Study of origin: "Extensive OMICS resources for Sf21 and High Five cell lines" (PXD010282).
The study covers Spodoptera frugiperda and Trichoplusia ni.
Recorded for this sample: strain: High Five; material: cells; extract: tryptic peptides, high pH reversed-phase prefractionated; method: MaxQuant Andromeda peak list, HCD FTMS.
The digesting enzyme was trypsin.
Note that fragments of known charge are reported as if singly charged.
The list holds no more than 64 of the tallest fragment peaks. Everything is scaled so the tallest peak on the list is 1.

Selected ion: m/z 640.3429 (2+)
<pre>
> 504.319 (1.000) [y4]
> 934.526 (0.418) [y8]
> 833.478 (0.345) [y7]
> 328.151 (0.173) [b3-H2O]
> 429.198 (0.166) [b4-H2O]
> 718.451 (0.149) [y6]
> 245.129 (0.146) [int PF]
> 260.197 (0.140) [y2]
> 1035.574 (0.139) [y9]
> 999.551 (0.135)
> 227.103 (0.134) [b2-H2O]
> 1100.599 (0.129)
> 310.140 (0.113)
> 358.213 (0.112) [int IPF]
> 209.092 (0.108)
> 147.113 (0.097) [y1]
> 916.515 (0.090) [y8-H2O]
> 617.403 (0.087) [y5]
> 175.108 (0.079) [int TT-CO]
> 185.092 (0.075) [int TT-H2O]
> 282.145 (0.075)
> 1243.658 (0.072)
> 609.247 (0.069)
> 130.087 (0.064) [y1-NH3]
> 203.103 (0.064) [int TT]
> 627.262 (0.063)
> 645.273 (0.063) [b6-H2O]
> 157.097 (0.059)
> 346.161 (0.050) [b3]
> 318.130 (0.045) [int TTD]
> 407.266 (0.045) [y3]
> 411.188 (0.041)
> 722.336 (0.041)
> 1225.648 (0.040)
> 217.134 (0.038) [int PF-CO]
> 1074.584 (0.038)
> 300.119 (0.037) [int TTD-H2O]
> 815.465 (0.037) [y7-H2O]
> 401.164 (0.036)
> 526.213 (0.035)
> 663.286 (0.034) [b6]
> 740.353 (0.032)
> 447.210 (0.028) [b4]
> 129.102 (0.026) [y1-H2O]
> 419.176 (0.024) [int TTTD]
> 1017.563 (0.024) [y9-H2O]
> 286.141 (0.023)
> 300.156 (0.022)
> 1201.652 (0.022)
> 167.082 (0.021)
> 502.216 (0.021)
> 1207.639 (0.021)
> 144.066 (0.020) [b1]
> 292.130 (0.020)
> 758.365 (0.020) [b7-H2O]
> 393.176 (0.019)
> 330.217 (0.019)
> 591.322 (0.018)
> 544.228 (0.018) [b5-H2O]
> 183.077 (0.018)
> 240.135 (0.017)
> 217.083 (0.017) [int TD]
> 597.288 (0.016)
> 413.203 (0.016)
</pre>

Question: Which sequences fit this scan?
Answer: (+42.01)-TTTTDTIPFIK
Probability correct: 0.99

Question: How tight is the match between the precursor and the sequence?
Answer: m/z calculated: 640.3426. Resulting error: +0.4 ppm.

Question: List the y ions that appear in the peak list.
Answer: y1, y2, y3, y4, y5, y6, y7, y8 and y9.

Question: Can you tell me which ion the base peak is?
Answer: Ion y4 is the peak at m/z 504.319: the last 4 residues (PFIK), charge 1+.